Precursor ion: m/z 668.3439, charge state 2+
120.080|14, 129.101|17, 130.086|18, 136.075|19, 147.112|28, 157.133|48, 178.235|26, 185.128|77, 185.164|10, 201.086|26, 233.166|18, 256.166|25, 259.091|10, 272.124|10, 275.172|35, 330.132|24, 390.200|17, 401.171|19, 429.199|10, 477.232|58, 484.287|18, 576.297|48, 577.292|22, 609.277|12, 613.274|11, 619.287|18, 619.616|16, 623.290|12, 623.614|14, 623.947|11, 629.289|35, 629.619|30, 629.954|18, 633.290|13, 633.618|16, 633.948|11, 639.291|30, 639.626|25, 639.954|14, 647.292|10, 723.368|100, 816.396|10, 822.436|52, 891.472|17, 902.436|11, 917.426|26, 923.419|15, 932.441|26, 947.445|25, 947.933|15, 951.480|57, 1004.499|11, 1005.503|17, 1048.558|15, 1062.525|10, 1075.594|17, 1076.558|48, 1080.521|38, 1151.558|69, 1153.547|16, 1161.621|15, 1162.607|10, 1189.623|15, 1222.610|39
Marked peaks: y1 = 147.11, y3 = 275.17, y4 = 390.20, y5 = 477.23, y6 = 576.30, y7 = 723.37, y8 = 822.44, y9 = 951.48, y10 = 1080.52, y11 = 1151.56, y12 = 1222.61, b2 = 185.13, b3 = 256.17, y1-18 = 129.10, y1-17 = 130.09, a2 = 157.13, int AE = 201.09, int EE = 259.09, int AAE = 272.12, int AEE = 330.13, int AEEV = 429.20, immonium F = 120.08
Putative IDs:
  IAAEEVFVSDGAK 99%
Modified residues: none
Precursor error: +1.1 ppm
Share of listed intensity explained: 52%
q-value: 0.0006
Protein: Uncharacterized protein (I4F81_006830, A0ACC3C2U9)
Peptide ends: one end was not made by the enzyme

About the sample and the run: Sampled organism(s): Pyropia haitanensis. Cleaved with trypsin. Recorded with HCD fragmentation (instrument: Orbitrap Fusion Lumos).